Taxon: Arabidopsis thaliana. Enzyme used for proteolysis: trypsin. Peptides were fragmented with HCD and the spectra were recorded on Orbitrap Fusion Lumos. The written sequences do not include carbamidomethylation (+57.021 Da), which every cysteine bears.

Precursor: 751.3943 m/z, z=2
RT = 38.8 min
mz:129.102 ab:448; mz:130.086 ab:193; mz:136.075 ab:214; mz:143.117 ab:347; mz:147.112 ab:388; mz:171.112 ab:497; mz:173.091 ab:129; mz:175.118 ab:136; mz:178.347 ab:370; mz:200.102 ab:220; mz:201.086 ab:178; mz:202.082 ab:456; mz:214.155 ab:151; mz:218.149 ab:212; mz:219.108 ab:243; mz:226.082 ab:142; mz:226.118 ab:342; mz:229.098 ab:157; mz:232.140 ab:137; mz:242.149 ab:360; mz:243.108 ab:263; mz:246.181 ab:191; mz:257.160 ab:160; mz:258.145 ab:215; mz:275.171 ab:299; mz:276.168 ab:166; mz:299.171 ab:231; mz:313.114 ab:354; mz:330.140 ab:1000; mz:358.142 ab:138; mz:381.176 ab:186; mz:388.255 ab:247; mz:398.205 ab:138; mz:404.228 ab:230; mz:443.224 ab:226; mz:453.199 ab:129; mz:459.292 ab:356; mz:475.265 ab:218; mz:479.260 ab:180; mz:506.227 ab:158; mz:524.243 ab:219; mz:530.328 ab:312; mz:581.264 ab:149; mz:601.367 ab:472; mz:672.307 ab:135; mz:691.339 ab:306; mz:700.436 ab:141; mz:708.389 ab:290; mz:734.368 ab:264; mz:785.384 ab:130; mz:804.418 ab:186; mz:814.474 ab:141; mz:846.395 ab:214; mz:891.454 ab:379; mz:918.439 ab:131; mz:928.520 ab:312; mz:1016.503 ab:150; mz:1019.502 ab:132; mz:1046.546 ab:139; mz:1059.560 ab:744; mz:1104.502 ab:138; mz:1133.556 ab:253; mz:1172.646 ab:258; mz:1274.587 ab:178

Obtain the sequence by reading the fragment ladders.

The neutral mass calculated from the precursor m/z 751.3943 and charge 2+ is 1500.774 Da.

y series, C-terminal residue first, counted from water plus a proton (19.018):
y1 147.112: +128.094 = K
y2 275.171: +128.059 = Q
y3 388.255: +113.084 = L/I
y4 459.292: +71.037 = A
y5 530.328: +71.036 = A
y6 601.367: +71.039 = A
y7 700.436: +99.069 = V
y8 814.474: +114.038 = N
y9 928.520: +114.046 = N
y10 1059.560: +131.040 = M
y11 1172.646: +113.086 = L/I
From the last y ion to the intact peptide (MH+): 329.14 = a gap of unknown composition

Starting from a proton (1.007), the b series reads from the N-terminus:
b2 202.082: +201.075 = a gap that could be N + S
b3 330.140: +128.058 = Q
b4 443.224: +113.084 = L/I

These steps get as far as [gap 201.075]QLMNNVAAALQK, leaving the gaps open. L is written for L/I.

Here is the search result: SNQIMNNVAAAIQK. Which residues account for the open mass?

The gap of 201.075 is SN, calculated 201.075.
Its calculated mass is 1500.772 Da, and the precursor gives 1500.774.

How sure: 0.99
Ions assigned:
mz,ion
129.102,y1-H2O
130.086,y1-NH3
147.112,y1
202.082,b2
242.149,internal VAA
257.160,y2-H2O
258.145,y2-NH3
275.171,y2
313.114,b3-NH3
330.140,b3
388.255,y3
443.224,b4
459.292,y4
530.328,y5
601.367,y6
700.436,y7
814.474,y8
928.520,y9
1059.560,y10
1172.646,y11